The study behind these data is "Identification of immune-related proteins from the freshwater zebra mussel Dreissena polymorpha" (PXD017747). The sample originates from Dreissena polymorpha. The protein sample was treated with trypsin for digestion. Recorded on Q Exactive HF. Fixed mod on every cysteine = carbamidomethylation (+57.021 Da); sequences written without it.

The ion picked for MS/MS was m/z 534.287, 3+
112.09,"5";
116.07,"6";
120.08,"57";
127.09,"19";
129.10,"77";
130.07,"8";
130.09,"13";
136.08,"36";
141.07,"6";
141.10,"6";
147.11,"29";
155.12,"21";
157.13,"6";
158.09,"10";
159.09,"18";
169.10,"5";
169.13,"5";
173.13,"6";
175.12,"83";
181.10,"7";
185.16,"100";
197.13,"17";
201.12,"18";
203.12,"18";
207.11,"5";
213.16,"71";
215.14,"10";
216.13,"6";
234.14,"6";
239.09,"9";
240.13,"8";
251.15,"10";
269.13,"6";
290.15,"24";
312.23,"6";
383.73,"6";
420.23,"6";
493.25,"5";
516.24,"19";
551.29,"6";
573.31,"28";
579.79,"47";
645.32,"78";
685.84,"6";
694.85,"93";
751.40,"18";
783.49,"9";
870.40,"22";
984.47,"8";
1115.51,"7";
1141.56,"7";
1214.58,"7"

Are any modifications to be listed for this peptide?
None to report.

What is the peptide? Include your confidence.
{"VLVMGTLSQRPEDR": 0.99}

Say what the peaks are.
- 112.09: immonium R-NH3
- 158.09: y1-NH3
- 173.13: int LS-CO
- 175.12: y1
- 185.16: a2
- 197.13: int TL-H2O
- 201.12: int LS
- 213.16: b2
- 215.14: int TL
- 290.15: y2
- 312.23: b3
- 516.24: y4
- 551.29: y9(2+)
- 579.79: y10(2+)
- 645.32: y11(2+)
- 685.84: y12-H2O(2+)
- 694.85: y12(2+)
- 751.40: y13(2+)
- 870.40: y7-NH3
- 1141.56: y10-NH3

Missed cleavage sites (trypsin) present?
Zero.